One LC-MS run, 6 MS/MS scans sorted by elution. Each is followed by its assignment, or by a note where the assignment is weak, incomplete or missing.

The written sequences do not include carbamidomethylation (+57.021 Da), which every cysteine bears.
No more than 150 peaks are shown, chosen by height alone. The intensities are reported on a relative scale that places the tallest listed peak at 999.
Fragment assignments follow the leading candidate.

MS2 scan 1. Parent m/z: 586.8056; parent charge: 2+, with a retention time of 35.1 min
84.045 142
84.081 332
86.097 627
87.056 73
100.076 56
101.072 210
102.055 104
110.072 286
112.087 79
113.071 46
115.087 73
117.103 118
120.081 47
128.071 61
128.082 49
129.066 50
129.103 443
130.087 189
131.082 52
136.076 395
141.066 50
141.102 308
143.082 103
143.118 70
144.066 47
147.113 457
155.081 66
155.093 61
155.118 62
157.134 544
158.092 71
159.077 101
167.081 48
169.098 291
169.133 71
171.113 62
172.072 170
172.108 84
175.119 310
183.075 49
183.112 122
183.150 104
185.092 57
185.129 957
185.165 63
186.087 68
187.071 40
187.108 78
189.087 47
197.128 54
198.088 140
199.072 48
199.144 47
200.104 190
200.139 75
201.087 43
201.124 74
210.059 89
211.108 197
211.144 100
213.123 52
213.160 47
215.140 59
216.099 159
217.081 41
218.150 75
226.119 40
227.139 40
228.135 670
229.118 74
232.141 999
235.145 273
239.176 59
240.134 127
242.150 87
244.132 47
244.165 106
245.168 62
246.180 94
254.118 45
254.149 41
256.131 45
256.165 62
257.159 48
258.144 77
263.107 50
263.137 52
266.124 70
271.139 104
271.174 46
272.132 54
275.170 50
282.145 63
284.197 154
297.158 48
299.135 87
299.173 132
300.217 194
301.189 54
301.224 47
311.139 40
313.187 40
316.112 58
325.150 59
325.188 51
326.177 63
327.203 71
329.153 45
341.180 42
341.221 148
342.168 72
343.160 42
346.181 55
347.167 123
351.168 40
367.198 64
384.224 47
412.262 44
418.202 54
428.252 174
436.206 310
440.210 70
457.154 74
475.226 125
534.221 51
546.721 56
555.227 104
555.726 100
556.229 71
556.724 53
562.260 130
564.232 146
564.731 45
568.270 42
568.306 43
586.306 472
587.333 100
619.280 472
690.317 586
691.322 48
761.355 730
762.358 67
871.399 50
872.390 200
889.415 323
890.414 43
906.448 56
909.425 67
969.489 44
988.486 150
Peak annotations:
84.045	imm. Q-NH3
86.097	imm. L/I
101.072	imm. Q
112.087	imm. R-NH3
115.087	internal AA-CO
129.066	internal AG
143.082	internal AA
157.134	a2
158.092	y1-NH3
159.077	internal AN(+0.98)-CO
172.108	internal QA-CO
175.119	y1
185.129	b2
185.165	internal LV-CO
187.071	internal AN(+0.98)
198.088	internal AGS-H2O
200.104	internal QA
200.139	internal VQ-CO
213.160	internal LV
216.099	internal AGS
228.135	internal VQ
232.141	y2
271.139	internal QAA
284.197	b3
299.173	internal VQA
341.221	internal LVQ
347.167	y3
418.202	y4
436.206	y10-H2O^2
475.226	y5
562.260	y6
619.280	y7
690.317	y8
691.322	y8 13C
761.355	y9
762.358	y9 13C
871.399	y10-H2O
872.390	y10-NH3
889.415	y10
890.414	y10 13C
988.486	y11
Candidate: ALVQAAGSGAN(+0.98)GR
Confidence in the match: firm
Error: +1.8 ppm

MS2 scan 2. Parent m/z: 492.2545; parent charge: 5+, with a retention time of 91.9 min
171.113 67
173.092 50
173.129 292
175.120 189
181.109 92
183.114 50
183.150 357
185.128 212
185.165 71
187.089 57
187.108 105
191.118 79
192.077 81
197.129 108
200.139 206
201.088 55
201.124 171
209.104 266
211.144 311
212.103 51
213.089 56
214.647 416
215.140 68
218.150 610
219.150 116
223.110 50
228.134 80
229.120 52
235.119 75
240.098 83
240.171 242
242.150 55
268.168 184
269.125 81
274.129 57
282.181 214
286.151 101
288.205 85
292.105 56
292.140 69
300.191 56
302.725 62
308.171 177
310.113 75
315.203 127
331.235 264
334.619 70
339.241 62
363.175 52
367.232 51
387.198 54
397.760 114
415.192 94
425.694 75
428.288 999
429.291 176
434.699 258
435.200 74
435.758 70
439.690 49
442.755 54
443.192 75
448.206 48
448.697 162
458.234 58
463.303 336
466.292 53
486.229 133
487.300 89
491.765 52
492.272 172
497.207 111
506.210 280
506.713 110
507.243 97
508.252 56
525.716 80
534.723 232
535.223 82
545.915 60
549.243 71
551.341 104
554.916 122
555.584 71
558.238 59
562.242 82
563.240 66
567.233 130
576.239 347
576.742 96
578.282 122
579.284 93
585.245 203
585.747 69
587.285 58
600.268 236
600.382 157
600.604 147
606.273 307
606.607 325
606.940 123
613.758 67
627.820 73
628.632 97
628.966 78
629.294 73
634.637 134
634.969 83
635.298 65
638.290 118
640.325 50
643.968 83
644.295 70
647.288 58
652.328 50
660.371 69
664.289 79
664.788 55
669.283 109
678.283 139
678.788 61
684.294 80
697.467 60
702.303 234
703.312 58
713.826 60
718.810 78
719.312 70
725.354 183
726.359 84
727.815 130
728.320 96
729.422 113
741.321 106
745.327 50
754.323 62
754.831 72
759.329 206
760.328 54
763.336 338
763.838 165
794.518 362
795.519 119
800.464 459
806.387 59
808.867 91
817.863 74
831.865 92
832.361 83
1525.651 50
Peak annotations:
171.113	internal VA
173.092	internal AT
181.109	internal AH-CO
183.150	internal PL-CO
185.128	internal LA
197.129	internal VP
200.139	y2-H2O
201.088	internal EA
201.124	y2-NH3
209.104	internal AH
211.144	internal PL
214.647	y4^2
218.150	y2
235.119	internal HP
268.168	internal PGL
269.125	b2-NH3
282.181	internal PLA
286.151	b2
292.140	internal HPG
308.171	internal VAH
310.113	internal DGH
331.235	y3
363.175	internal AHPG
367.232	internal PGLV
387.198	a3
397.760	y8^2
415.192	b3
428.288	y4
429.291	y4 13C
439.690	b8-H2O^2
448.697	b8^2
458.234	a4
466.292	y9^2
486.229	b4
497.207	b9-H2O^2
506.210	b9^2
506.713	b9^2 13C
525.716	b10-H2O^2
534.723	b10^2
535.223	b10^2 13C
551.341	y11^2
554.916	b15^3
576.239	b11-H2O^2
576.742	b11-H2O^2 13C
585.245	b11^2
585.747	b11^2 13C
587.285	b5
606.273	b17^3
606.607	b17^3 13C
606.940	b17^3 13C2
643.968	b18^3
669.283	b12-H2O^2
678.283	b12^2
678.788	b12^2 13C
684.294	b6-H2O
697.467	y7
702.303	b6
703.312	b6 13C
718.810	b13-H2O^2
719.312	b13-H2O^2 13C
727.815	b13^2
728.320	b13^2 13C
741.321	b7-H2O
754.323	b14-H2O^2
754.831	b14-NH3^2
759.329	b7
760.328	b7 13C
763.336	b14^2
763.838	b14^2 13C
794.518	y8
795.519	y8 13C
831.865	b15^2
832.361	b15^2 13C
1525.651	b14
Candidate: EREATDGHDGTWVAHPGLVPLAK isolated at M+1
Confidence in the match: firm

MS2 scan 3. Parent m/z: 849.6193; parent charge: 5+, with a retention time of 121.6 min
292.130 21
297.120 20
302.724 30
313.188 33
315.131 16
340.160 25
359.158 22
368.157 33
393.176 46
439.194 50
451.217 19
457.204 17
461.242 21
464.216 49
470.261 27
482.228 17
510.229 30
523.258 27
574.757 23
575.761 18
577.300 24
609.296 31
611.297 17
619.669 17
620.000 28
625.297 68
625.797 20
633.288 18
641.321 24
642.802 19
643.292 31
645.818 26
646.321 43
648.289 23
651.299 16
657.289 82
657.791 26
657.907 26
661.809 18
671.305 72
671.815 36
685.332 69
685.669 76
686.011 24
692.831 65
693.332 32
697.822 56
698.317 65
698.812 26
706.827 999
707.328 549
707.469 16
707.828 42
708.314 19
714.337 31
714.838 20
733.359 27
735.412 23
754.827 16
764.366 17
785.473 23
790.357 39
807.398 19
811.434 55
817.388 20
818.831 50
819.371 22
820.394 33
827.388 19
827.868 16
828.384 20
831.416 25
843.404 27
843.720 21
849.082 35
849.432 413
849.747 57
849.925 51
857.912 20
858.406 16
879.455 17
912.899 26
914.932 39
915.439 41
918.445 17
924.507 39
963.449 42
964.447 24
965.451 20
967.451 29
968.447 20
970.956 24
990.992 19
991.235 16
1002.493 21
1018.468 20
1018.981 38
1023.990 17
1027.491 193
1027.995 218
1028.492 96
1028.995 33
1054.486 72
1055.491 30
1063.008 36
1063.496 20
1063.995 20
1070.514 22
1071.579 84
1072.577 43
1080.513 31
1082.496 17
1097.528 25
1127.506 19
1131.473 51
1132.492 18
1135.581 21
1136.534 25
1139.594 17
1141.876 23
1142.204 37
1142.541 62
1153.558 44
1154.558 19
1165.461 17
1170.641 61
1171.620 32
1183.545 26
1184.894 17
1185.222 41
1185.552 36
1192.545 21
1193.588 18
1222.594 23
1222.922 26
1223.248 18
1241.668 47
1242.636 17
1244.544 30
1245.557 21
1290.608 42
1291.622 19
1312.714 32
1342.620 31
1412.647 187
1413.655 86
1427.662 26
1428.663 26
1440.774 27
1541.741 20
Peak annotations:
313.188	internal QAL
340.160	internal PQN
393.176	b3
461.242	y4
464.216	b4
577.300	b5
645.818	y13^2
646.321	y7
685.332	y20^3
685.669	y20^3 13C
714.337	y14^2
714.838	y14^2 13C
733.359	y8
807.398	y16^2
820.394	y9
828.384	y24^3
857.912	y17^2
914.932	y18^2
915.439	y18^2 13C
967.451	y10
968.447	y10 13C
1018.468	y20-H2O^2
1018.981	y20-NH3^2
1027.491	y20^2
1027.995	y20^2 13C
1028.492	y20^2 13C2
1028.995	y20^2 13C3
1054.486	y11
1055.491	y11 13C
1063.008	y21^2
1136.534	y12-NH3
1141.876	y32^3
1142.204	y32^3 13C
1142.541	y32^3 13C2
1153.558	y12
1154.558	y12 13C
1184.894	y33^3
1185.222	y33^3 13C
1185.552	y33^3 13C2
1222.594	y34^3
1222.922	y34^3 13C
1223.248	y34^3 13C2
1290.608	y13
1291.622	y13 13C
1427.662	y14
1428.663	y14 13C
Candidate: TYQALLEGEEERLNLTQEAPQNTSVHHVSFSSGGASAQR isolated at M+2
Confidence in the match: firm

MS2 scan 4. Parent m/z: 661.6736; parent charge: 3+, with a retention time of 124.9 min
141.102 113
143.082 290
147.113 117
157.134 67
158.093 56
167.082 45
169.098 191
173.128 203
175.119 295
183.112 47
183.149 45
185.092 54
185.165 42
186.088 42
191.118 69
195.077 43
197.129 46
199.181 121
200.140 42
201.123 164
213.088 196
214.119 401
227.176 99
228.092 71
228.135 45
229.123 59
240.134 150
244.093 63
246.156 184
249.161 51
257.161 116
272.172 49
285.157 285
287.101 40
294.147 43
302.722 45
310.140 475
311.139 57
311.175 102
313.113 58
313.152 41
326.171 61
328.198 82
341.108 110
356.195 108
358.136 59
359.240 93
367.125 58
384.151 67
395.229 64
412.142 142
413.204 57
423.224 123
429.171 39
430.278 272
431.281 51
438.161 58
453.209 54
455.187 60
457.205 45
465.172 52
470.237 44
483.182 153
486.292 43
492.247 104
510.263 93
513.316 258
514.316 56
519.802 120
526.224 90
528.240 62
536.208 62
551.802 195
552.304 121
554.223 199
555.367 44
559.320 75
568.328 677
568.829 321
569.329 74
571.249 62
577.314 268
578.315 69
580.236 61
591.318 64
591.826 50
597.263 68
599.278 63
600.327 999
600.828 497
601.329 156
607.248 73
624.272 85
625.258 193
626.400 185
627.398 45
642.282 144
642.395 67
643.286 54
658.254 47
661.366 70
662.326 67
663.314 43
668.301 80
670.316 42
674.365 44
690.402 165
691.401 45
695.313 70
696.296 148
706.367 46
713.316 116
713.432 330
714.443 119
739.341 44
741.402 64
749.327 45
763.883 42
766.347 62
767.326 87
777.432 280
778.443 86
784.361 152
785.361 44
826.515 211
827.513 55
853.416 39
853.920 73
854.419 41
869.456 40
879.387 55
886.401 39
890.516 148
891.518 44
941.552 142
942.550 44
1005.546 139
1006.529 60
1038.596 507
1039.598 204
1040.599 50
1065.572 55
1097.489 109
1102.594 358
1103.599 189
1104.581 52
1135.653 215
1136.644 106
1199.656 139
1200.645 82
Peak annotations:
141.102	internal AP-CO
143.082	b2
158.093	y1-NH3
169.098	internal AP
173.128	internal LS-CO
175.119	y1
183.112	internal LS-H2O
185.092	internal PD-CO
186.088	internal AN
201.123	internal LS
213.088	internal PD
214.119	b3
240.134	internal AAP
244.093	internal N(+0.98)GA
246.156	y2
257.161	a4
285.157	b4
287.101	internal NN(+0.98)G
310.140	internal PPD
326.171	internal PDL
328.198	a5
356.195	b5
358.136	internal ANN(+0.98)G
359.240	y3
413.204	internal PDLS
423.224	internal PPDL
430.278	y4
431.281	y4 13C
453.209	b6-NH3
470.237	b6
513.316	y5-CH4SO
514.316	y5-CH4SO 13C
519.802	y10-CH4SO^2
551.802	y10^2
552.304	y10^2 13C
568.328	y11-CH4SO^2
568.829	y11-CH4SO^2 13C
569.329	y11-CH4SO^2 13C2
577.314	y5
578.315	y5 13C
591.318	y11-H2O^2
600.327	y11^2
600.828	y11^2 13C
601.329	y11^2 13C2
624.272	b8-H2O
625.258	b8-NH3
626.400	y6-CH4SO
627.398	y6-CH4SO 13C
642.282	b8
643.286	b8 13C
690.402	y6
691.401	y6 13C
695.313	b9-H2O
696.296	b9-NH3
713.316	b9
713.432	y7-CH4SO
766.347	b10-H2O
767.326	b10-NH3
777.432	y7
784.361	b10
785.361	b10 13C
826.515	y8-CH4SO
827.513	y8-CH4SO 13C
890.516	y8
891.518	y8 13C
1005.546	y9
1038.596	y10-CH4SO
1039.598	y10-CH4SO 13C
1040.599	y10-CH4SO 13C2
1102.594	y10
1103.599	y10 13C
1135.653	y11-CH4SO
1199.656	y11
Candidate: AAAAANN(+0.98)GAAPPDLSLM(+15.99)ALAR
Confidence in the match: tentative
Next best: AAAAAN(+0.98)NGAAPPDLSLM(+15.99)ALAR - speculative
Too few site-determining ions to place the modification firmly.

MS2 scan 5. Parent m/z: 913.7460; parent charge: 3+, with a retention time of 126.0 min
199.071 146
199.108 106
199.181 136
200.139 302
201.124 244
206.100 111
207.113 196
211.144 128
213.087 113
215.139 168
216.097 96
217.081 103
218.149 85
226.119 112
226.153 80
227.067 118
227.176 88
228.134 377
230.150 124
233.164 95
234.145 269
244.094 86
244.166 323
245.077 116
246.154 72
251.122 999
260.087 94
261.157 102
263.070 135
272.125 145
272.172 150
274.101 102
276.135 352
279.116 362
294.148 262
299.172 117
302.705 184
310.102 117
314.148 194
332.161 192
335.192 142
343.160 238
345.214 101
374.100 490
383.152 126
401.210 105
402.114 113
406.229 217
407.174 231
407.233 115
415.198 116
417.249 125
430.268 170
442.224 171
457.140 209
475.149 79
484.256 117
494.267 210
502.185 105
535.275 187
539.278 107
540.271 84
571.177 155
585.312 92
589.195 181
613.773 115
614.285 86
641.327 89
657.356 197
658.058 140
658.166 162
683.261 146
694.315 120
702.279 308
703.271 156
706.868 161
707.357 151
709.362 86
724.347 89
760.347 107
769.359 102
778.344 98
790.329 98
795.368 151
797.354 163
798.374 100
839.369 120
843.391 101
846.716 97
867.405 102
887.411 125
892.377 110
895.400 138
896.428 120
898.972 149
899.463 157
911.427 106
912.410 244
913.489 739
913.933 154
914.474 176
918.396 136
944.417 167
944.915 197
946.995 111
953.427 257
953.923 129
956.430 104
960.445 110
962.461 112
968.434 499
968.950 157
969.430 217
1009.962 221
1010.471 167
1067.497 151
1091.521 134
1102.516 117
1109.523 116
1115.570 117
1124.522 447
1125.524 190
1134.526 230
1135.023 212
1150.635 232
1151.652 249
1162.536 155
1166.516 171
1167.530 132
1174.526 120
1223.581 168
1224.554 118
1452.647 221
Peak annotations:
217.081	a2
227.067	b2-H2O
234.145	y2
245.077	b2
272.125	internal DVG
299.172	internal LAN
335.192	y3
374.100	b3-H2O
383.152	internal NMH
406.229	y4
407.233	y4 13C
475.149	b4-H2O
535.275	y5
589.195	b5-H2O
702.279	b6-H2O
703.271	b6-NH3
795.368	y15^2
797.354	y7
911.427	y8
944.417	y18-H2O^2
944.915	y18-H2O^2 13C
953.427	y18^2
953.923	y18^2 13C
968.434	y9
969.430	y9 13C
1009.962	y19^2
1010.471	y19^2 13C
1067.497	y10
1124.522	y11
1125.524	y11 13C
1223.581	y12
1452.647	y14
Candidate: EDM(+15.99)TNLLANMHNDVGVGNFDEATSK isolated at M+1
Confidence in the match: firm

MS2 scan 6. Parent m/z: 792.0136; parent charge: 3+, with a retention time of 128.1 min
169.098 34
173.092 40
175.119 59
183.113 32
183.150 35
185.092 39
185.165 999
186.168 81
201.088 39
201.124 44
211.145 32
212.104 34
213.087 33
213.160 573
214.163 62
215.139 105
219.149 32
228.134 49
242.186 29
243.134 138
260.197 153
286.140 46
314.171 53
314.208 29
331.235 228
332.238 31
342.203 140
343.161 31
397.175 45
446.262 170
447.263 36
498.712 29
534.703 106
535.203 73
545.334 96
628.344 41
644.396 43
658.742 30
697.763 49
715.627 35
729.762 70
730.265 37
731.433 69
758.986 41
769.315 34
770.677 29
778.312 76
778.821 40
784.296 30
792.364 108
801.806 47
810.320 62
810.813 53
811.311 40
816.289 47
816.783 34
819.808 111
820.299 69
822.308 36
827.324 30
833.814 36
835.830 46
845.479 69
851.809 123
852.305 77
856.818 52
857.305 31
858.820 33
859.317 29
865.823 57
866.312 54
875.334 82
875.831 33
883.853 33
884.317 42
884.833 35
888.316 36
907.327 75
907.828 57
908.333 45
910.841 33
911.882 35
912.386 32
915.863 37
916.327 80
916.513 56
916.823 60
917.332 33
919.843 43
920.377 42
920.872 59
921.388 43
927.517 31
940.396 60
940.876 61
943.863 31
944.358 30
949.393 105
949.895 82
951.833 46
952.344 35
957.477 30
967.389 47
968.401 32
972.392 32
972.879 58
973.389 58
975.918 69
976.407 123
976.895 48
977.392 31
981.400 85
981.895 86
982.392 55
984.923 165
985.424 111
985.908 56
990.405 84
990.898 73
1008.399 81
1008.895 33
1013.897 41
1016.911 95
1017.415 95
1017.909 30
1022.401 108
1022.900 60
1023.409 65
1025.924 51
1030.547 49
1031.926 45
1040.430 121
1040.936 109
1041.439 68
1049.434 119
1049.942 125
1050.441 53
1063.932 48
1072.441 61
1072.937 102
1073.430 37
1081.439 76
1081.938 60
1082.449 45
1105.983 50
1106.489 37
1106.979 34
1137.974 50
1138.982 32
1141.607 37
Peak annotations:
173.092	internal EA-CO
185.165	a2
186.168	a2 13C
201.088	internal EA
213.160	b2
214.163	b2 13C
215.139	internal LE-CO
228.134	internal GGL
242.186	y2-H2O
243.134	internal LE
260.197	y2
286.140	internal GLD
314.171	internal LEA
314.208	a3
331.235	y3
332.238	y3 13C
342.203	b3
343.161	internal GGLD
446.262	y4
447.263	y4 13C
545.334	y5
644.396	y6
731.433	y7
758.986	y21^3
770.677	precursor-CH4SO^3
801.806	y14-NH3^2
810.320	y14^2
845.479	y8
858.820	y15-H2O^2
859.317	y15-H2O^2 13C
915.863	y16-NH3^2
916.513	y9
972.392	y18-H2O^2
972.879	y18-NH3^2
973.389	y18-NH3^2 13C
981.400	y18^2
981.895	y18^2 13C
982.392	y18^2 13C2
984.923	y19-CH4SO^2
985.424	y19-CH4SO^2 13C
1008.399	y19-NH3^2
1008.895	y19-NH3^2 13C
1016.911	y19^2
1017.415	y19^2 13C
1017.909	y19^2 13C2
1030.547	y10
1049.434	y20-CH4SO^2
1049.942	y20-CH4SO^2 13C
1050.441	y20-CH4SO^2 13C2
1072.441	y20-H2O^2
1072.937	y20-NH3^2
1073.430	y20-NH3^2 13C
1081.439	y20^2
1081.938	y20^2 13C
1082.449	y20^2 13C2
1105.983	y21-CH4SO^2
1106.489	y21-CH4SO^2 13C
1137.974	y21^2
Candidate: VLEAGGLDCDM(+15.99)ENANSVVDALK and a calcium ion in place of two protons (+37.947 Da), position not fixed by the fragments
Confidence in the match: good

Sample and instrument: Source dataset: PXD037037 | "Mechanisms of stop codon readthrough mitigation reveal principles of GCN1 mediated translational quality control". The study covers Caenorhabditis elegans and Homo sapiens. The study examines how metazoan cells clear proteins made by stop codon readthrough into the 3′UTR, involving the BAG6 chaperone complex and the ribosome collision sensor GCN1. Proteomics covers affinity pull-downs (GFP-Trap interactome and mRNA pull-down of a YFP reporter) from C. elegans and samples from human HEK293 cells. Proteins were proteolysed with trypsin. Run on Q Exactive HF, fragmented with HCD.